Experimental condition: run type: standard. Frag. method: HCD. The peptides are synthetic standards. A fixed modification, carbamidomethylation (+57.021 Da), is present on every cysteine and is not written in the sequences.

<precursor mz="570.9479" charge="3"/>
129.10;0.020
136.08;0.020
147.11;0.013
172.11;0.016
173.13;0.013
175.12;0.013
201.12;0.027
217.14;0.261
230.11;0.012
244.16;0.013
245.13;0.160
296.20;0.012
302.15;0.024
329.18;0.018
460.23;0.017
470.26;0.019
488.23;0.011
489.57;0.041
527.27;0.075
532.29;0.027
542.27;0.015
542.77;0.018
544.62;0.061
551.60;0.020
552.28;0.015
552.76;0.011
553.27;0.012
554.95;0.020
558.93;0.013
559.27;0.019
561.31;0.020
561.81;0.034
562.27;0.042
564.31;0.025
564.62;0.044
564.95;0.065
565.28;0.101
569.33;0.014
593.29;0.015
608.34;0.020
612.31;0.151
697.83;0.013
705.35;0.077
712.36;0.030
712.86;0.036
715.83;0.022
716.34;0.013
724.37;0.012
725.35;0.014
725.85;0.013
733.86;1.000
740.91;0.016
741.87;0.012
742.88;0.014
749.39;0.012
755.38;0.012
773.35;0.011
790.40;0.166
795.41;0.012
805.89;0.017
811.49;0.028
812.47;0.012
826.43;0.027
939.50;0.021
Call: MLGWCEAIARNPHR
Estimated probability: 90%
Elemental formula: C73H115N25O19S2 | Error: -1.4 ppm | Explained intensity: 69% | Precursor neutral mass: 1709.822 Da | Order not shown by the fragments: E6-H13
Matched peaks:
129.10;0.020 (?)
136.08;0.020 (?)
147.11;0.013 (?)
172.11;0.016 (?)
173.13;0.013 (?)
175.12;0.013 (y1)
201.12;0.027 (?)
217.14;0.261 (a2)
230.11;0.012 (?)
244.16;0.013 (?)
245.13;0.160 (b2)
296.20;0.012 (?)
302.15;0.024 (b3)
329.18;0.018 (?)
460.23;0.017 (?)
470.26;0.019 (?)
488.23;0.011 (b4)
489.57;0.041 (y12+++)
527.27;0.075 (y13+++)
532.29;0.027 (y9++)
542.27;0.015 (?)
542.77;0.018 (?)
544.62;0.061 (?)
551.60;0.020 (?)
552.28;0.015 (?)
552.76;0.011 (?)
553.27;0.012 (?)
554.95;0.020 (?)
558.93;0.013 (?)
559.27;0.019 (?)
561.31;0.020 (?)
561.81;0.034 (?)
562.27;0.042 (?)
564.31;0.025 (?)
564.62;0.044 (?)
564.95;0.065 (p-H2O+++)
565.28;0.101 (p-NH3+++)
569.33;0.014 (?)
593.29;0.015 (?)
608.34;0.020 (?)
612.31;0.151 (y10++)
697.83;0.013 (?)
705.35;0.077 (y11++)
712.36;0.030 (?)
712.86;0.036 (?)
715.83;0.022 (?)
716.34;0.013 (?)
724.37;0.012 (?)
725.35;0.014 (?)
725.85;0.013 (?)
733.86;1.000 (y12++)
740.91;0.016 (?)
741.87;0.012 (?)
742.88;0.014 (?)
749.39;0.012 (?)
755.38;0.012 (?)
773.35;0.011 (?)
790.40;0.166 (y13++)
795.41;0.012 (?)
805.89;0.017 (?)
811.49;0.028 (?)
812.47;0.012 (?)
826.43;0.027 (?)
939.50;0.021 (?)